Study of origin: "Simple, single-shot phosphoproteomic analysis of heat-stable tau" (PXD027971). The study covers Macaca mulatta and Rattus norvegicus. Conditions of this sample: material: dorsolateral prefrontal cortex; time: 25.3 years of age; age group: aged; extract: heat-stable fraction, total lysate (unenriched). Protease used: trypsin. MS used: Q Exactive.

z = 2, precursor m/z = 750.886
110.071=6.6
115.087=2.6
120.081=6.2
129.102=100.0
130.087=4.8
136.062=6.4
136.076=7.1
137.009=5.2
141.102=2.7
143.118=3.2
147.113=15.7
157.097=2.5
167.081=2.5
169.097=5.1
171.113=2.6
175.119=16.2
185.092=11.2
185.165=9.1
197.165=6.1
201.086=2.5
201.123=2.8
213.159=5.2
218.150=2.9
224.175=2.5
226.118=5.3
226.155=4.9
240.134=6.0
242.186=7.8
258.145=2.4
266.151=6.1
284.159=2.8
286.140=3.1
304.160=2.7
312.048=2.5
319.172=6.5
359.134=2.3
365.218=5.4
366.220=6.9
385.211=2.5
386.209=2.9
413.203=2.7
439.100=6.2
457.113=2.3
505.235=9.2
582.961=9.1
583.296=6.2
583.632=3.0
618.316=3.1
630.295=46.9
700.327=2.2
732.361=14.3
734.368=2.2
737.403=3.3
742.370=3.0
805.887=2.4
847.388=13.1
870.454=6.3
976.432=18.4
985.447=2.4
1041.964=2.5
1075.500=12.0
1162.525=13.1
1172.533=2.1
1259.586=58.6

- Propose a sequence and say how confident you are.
  KIPSVEDNLGEGSR
ID confidence: secure, 99%
Other contenders: none

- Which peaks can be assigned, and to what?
  175.12	y1
319.17	y3
505.24	y5
618.32	y6
732.36	y7
847.39	y8
976.43	y9
1075.50	y10
1162.53	y11
1259.59	y12
630.30	y12(2+)
242.19	b2
385.21	b7(2+)
224.18	b2-H2O
742.37	p-NH3(2+)
143.12	int. LG-CO
157.10	int. PS-CO
167.08	int. PS-H2O
171.11	int. LG
185.09	int. PS
266.15	int. PSV-H2O
284.16	int. PSV
413.20	int. PSVE

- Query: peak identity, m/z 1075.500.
  The ion at m/z 1075.500 is y10, corresponding to the last 10 residues (VEDNLGEGSR), charge 1+.